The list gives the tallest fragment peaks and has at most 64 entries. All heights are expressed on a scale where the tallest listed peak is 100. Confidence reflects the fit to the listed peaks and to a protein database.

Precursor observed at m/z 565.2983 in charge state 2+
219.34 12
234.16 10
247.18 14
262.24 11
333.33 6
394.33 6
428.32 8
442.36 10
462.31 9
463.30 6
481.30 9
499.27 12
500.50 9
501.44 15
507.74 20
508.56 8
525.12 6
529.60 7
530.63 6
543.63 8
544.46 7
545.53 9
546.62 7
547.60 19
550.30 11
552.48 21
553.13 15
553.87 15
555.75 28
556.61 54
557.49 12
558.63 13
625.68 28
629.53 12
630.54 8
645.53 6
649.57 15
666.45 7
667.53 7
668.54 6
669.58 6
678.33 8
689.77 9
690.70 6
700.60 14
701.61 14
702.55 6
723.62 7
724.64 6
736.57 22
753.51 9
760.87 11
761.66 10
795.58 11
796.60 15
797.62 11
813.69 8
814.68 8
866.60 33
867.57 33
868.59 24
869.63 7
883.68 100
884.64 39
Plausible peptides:
* FVFSSGSLASK (0.98)
Formula: C52H80N12O16
Mass error: +0.5 ppm
Matched intensity: 33%
Precursor neutral mass: 1128.582 Da
Residues whose order the peaks leave open: F1-V2, S5-K11
Peak identities:
219.34 → a2
247.18 → b2
394.33 → b3
481.30 → b4
556.61 → parent-H2O++
649.57 → y7
736.57 → y8
866.60 → y9-NH3
883.68 → y9
884.64 → y9 M+1

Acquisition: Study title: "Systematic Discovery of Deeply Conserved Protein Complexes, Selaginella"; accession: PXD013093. The biological source of the sample is Selaginella moellendorffii. Sample conditions: run type: fraction series; material: green tissue; extract: native protein extract, size exclusion chromatography; fraction: SEC fraction 23. The digesting enzyme was trypsin. The data come from Orbitrap Fusion Lumos. Expect fragment mass errors of up to 0.5 m/z.